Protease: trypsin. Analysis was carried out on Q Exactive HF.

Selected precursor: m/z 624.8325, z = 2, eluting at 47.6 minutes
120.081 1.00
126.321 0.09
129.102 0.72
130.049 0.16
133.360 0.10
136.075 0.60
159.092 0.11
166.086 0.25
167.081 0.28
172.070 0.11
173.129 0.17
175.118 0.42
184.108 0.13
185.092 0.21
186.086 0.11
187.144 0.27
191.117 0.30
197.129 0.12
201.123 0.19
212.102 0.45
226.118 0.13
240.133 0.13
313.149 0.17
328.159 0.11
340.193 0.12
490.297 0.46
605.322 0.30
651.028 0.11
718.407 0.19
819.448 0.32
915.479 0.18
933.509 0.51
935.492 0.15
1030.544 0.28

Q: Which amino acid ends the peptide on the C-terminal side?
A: The residue is arginine (R).

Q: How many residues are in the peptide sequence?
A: Its length is 11 residues.

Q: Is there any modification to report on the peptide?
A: Negative.

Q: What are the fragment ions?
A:
ion	m/z
y1 +R	175.118
y4 +TTI	490.297
y5 +D	605.322
y6 +L	718.407
y7 +T	819.448
y9 +PN	1030.544
y8-H2O	915.479
a2	191.117
PN-CO internal	184.108
PN internal	212.102
PNT internal	313.149
imm. F	120.081

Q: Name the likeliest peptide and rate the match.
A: AFPNTLDTTIR
Confidence: confident

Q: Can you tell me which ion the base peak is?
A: m/z 120.081: imm. F, the immonium ion of phenylalanine.

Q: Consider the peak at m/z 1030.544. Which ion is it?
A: Assignment for m/z 1030.544: y9, i.e. the last 9 residues (PNTLDTTIR), charge 1+.

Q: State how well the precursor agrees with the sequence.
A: By calculation the m/z is 624.8328, which means an error of -0.4 ppm.

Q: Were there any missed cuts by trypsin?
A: It has none.